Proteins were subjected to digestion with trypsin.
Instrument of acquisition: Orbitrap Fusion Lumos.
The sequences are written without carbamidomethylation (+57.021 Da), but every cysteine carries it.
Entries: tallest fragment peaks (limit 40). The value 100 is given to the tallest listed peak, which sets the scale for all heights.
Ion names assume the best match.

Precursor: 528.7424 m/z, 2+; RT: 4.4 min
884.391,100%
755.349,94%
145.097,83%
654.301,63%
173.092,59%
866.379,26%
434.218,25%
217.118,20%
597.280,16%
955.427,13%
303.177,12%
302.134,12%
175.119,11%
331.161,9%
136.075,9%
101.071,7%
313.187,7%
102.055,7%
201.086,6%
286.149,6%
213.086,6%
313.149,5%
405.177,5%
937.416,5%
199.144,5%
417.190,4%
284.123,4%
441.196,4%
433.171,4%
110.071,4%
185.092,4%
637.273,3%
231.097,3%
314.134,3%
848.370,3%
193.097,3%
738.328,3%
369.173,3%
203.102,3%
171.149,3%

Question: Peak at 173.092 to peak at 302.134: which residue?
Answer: The gap amounts to 129.042; the matching residue is glutamate (E) at residue mass 129.043.

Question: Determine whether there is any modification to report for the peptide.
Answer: Nope.

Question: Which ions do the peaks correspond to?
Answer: 175.119 is y1 +R; 303.177 is y2 +Q; 434.218 is y3 +M; 597.280 is y4 +Y; 654.301 is y5 +G; 755.349 is y6 +T; 884.391 is y7 +E; 955.427 is y8 +A; 173.092 is b2 +TA; 302.134 is b3 +E; 286.149 is y2-NH3; 417.190 is y3-NH3; 637.273 is y5-NH3; 738.328 is y6-NH3; 369.173 is y6-H2O++; 866.379 is y7-H2O; 937.416 is y8-H2O; 284.123 is b3-H2O; 145.097 is a2; 201.086 is internal AE; 203.102 is internal ET-CO; 213.086 is internal ET-H2O; 231.097 is internal ET; 101.071 is imm Q; 102.055 is imm E; 136.075 is imm Y

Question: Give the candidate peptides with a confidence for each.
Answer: TAETGYMQR
Match confidence: 0.99